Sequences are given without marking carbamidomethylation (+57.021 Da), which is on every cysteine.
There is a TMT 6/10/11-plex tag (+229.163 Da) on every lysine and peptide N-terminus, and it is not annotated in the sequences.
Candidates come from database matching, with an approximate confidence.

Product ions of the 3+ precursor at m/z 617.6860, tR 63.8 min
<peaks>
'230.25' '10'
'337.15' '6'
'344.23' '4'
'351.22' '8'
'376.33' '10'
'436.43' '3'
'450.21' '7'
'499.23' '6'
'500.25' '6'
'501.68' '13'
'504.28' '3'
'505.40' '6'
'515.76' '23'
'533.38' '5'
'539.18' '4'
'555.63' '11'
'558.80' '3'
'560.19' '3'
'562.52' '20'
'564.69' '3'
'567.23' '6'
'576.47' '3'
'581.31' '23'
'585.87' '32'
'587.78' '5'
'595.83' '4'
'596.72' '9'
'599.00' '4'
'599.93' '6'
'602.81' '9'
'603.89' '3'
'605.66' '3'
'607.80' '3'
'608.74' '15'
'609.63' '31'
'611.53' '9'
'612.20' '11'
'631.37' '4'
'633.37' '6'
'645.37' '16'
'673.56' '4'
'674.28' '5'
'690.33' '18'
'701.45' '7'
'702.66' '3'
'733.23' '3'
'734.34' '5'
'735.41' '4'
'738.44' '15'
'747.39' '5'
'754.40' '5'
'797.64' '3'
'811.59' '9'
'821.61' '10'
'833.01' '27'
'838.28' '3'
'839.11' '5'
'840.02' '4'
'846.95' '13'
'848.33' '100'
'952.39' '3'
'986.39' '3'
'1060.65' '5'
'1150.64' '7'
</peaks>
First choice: NKPTMMGAGEK
Chance of being right: 99%
Mods: only the fixed ones; Intensity explained: 33%; Bonds covered: 9 of 10; Protein match: Actin 2 (PAPYR_5869, A0ABQ8UGT6); Residues the ladder does not order: P3-T4
Explained peaks: 609.63 b7^2; 515.76 b5^2; 581.31 b6^2; 562.52 y3; 690.33 y5; 645.37 b8^2; 738.44 b10^2; 821.61 y6; 376.33 y1; 701.45 b2; 1150.64 y9; 633.37 y4; 505.40 y2; 754.40 y10^2; 344.23 b1; 952.39 y7

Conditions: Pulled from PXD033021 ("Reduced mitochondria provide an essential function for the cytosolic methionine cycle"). Sample origin: Paratrimastix pyriformis. Sample details: material: cells; tmt channels: differential centrifugation subcellular fractions (LOPIT). The peptides result from digestion with trypsin. The mass spectrometer used was Orbitrap Fusion, with CID as the fragmentation method. Fragment m/z values are accurate only to about 0.5.